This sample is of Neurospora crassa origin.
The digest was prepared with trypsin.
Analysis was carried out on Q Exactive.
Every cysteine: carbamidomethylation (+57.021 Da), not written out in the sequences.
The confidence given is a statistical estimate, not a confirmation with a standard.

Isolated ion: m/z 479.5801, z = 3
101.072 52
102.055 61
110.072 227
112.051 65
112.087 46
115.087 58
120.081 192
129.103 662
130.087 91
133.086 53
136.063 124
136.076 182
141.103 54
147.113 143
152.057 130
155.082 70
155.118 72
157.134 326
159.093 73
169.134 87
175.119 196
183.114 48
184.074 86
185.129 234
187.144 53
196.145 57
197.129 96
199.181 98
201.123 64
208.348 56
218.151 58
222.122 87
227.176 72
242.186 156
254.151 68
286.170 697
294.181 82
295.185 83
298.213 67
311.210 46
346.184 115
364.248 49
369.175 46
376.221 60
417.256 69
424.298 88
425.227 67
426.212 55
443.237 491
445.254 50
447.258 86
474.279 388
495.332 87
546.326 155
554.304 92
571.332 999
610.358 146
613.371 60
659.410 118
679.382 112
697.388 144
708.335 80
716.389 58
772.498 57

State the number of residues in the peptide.
The peptide is 13 residues long.

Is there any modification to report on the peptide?
Yes (phosphorylation on S3).

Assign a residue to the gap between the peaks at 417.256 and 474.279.
The distance between the peaks is 57.023, which fits the residue mass of glycine (G), 57.021.

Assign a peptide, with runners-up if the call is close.
KLS[+79.9663]IADSAPGNRK
Certainty: 98%

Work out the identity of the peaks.
y_5 571.33; y_5++ 286.17; y_1-H2O 129.10; y_4 474.28; b_2 242.19; b_6-H3PO4 610.36; b_7-H3PO4 697.39; y_1 147.11; y_5-NH3 554.30; y_1-NH3 130.09; b_5-H3PO4 495.33; b_6 708.34; y_3 417.26; internal PGNR 425.23; R-NH3 immonium 112.09; b_3-H3PO4 311.21

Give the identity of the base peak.
It is y_5 at m/z 571.332: the last 5 residues (PGNRK), charge 1+.

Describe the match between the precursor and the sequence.
Expected m/z 479.5801; deviation 0.0 ppm.